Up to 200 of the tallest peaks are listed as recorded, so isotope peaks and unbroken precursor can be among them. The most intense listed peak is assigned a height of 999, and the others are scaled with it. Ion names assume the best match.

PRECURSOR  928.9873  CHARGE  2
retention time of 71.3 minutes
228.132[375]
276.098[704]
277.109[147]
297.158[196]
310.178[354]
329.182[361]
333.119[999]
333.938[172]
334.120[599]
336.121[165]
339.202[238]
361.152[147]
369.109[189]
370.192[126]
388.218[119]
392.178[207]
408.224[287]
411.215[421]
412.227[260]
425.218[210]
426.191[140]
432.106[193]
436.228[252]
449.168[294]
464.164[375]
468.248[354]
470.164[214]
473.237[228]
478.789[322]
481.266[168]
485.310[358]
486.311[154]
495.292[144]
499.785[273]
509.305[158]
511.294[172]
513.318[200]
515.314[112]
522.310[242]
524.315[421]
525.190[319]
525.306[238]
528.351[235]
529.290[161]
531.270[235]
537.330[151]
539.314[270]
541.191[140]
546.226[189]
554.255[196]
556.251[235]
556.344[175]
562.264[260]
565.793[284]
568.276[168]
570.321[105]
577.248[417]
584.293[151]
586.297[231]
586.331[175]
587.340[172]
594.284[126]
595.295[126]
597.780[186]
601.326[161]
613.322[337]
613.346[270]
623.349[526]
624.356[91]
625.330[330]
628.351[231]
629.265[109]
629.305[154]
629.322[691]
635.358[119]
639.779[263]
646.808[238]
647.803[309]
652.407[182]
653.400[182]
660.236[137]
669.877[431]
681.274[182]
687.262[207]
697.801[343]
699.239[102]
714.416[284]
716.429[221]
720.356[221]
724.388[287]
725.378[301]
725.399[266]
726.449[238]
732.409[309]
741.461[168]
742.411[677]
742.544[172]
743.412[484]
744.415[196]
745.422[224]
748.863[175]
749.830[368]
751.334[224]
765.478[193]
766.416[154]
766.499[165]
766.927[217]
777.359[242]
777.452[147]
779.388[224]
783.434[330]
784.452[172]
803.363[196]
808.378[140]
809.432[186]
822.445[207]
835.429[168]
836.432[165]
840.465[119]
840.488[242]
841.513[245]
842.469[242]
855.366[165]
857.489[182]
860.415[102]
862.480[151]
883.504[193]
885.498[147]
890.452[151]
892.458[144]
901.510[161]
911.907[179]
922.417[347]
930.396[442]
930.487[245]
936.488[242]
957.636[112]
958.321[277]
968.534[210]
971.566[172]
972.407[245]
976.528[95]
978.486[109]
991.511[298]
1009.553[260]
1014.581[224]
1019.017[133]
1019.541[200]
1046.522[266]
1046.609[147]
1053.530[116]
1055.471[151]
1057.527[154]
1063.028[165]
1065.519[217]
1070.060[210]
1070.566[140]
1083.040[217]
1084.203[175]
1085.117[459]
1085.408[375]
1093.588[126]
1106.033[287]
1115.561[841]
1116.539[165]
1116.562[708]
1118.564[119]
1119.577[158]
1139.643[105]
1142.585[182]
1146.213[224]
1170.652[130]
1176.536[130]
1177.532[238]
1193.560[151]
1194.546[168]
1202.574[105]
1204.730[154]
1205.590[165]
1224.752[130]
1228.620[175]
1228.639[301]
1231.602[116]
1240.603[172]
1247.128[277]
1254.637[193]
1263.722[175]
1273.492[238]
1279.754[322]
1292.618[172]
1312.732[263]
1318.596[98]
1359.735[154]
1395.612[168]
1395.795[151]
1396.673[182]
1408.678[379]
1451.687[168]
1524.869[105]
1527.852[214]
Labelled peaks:
333.119,y3
1115.561,y10
1116.562,y10+i
276.098,y2
629.322,b7
742.411,b8
743.412,b8+i
577.248,y5
464.164,y4
329.182,int QIS
725.378,b8-NH3
1228.639,y11
724.388,b8-H2O
714.416,a8
777.359,y7
339.202,int IPQ
473.237,b5
822.445,b9-NH3
297.158,b3-H2O
744.415,b8+2i
652.407,int PQISLI
601.326,a7
890.452,y8
1524.869,b15
First choice: NVTASGVIPQISLIMGPC(+57.02)
Reliability: 0.90
Mods: carbamidomethylation on C18
Molecular formula: C80H137N21O25S2
Explained intensity: 20%
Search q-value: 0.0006
Species: Homo sapiens
Observed mass: 1855.960 Da
Specificity: one end was not made by the enzyme
Residues whose order the peaks leave open: N1-S5, G6-V7, P9-Q10, S12-L13, P17-C18

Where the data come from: Organism of origin: Homo sapiens. The study asks which C-terminal tail residues of glucagon-family class B1 GPCRs (GCGR, GIPR, GLP-1R) become phosphorylated after agonist stimulation. In this bottom-up dataset, HEK293-derived cells transiently expressing FLAG-tagged GCGR or GIPR were stimulated for 10 min with 1 µM native peptide agonist or DMSO vehicle. In a further GCGR experiment, cells were treated with a biotinylated agonist or antagonist and the receptor was enriched on streptavidin. Receptors were immunoprecipitated or enriched and digested with trypsin for phosphopeptide quantification. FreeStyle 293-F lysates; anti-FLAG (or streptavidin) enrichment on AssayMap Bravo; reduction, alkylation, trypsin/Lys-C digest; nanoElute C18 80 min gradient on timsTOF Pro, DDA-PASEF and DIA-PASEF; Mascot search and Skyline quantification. Experimental condition: strain: FreeStyle 293-F; material: cells; treatment: biotinylated GCGR antagonist; dose: 1 µM; time: 10 min. The sample was digested using trypsin.